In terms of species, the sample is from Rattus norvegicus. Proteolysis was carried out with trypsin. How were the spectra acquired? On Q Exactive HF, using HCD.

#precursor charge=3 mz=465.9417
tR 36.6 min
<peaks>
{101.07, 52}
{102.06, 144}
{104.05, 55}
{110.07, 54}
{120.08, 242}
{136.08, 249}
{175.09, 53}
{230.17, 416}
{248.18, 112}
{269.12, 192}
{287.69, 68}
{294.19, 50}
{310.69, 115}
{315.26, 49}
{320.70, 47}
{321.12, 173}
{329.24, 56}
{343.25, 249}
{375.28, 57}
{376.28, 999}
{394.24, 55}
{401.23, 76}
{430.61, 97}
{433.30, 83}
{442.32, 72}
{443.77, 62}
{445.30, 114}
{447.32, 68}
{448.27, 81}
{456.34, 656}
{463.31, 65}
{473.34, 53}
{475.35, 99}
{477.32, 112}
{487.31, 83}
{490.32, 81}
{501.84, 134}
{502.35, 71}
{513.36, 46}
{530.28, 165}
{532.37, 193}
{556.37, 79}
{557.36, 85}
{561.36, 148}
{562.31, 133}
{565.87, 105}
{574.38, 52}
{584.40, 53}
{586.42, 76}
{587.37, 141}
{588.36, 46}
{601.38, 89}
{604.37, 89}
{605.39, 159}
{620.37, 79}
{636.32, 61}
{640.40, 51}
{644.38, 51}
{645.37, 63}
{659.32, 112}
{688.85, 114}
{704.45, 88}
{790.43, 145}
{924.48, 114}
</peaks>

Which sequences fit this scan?
#1 [TMT6plex]-FALM[Oxidation]TPNK[TMT6plex] 95%

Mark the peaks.
376.28 [y1]; 230.17 [tag ion]; 120.08 [imm(F)]; 561.36 [b3]; 587.37 [y3]; 490.32 [y2]; 448.27 [b2]; 104.05 [imm(M)]; 294.19 [y3++]

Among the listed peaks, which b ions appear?
b2 and b3.

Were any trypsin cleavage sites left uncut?
Count: 0.

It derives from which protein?
E3 SUMO-protein ligase RanBP2 (Ranbp2, A0A8I5YC36), residues 1403 to 1410.

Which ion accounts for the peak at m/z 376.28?
The m/z 376.28 peak is y1, meaning the last residue (K), charge 1+.